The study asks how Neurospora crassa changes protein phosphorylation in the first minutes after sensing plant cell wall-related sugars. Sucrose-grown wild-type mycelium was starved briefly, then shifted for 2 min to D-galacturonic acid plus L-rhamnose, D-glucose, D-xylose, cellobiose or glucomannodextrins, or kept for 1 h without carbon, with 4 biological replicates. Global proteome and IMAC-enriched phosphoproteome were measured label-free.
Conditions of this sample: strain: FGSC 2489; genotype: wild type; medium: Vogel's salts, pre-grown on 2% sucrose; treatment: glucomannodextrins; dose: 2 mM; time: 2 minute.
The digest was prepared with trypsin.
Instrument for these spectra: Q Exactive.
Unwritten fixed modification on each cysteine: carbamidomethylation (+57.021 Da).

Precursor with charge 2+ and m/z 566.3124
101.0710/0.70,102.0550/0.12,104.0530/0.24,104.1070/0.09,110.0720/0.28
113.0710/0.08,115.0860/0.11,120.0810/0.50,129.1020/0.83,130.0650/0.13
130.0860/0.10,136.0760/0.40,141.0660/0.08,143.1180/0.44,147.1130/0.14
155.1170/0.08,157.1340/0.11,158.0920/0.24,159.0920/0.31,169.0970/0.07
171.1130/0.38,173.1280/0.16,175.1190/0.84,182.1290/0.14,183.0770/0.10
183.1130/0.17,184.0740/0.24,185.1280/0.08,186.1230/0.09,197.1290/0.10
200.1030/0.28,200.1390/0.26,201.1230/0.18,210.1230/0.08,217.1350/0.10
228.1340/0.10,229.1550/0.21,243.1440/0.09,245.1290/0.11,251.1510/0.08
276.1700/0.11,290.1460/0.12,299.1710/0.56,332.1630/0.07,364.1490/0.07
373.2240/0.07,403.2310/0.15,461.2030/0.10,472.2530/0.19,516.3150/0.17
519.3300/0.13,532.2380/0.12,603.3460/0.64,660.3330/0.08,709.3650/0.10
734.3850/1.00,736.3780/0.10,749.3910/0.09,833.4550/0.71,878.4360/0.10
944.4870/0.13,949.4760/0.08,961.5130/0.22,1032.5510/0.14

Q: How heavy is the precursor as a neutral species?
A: Mass (neutral) 1130.610 Da, computed as (m/z − 1.00728) × 2.

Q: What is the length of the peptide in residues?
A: Its length is 10 residues.

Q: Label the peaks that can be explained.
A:
175.12 y1
290.15 y2
403.23 y3
516.32 y4
603.35 y5
734.39 y6
833.46 y7
961.51 y8
1032.55 y9
171.11 b2
299.17 b3
158.09 y1-NH3
944.49 y8-NH3
472.25 y8-H2O(2+)
143.12 a2
173.13 internal SL-CO
183.11 internal SL-H2O
200.10 internal AQ
200.14 internal QV-CO
201.12 internal SL
228.13 internal QV
332.16 internal MSL
101.07 imm(Q)
104.05 imm(M)

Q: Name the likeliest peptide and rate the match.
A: VAQVMSLLDR (confidence 99%)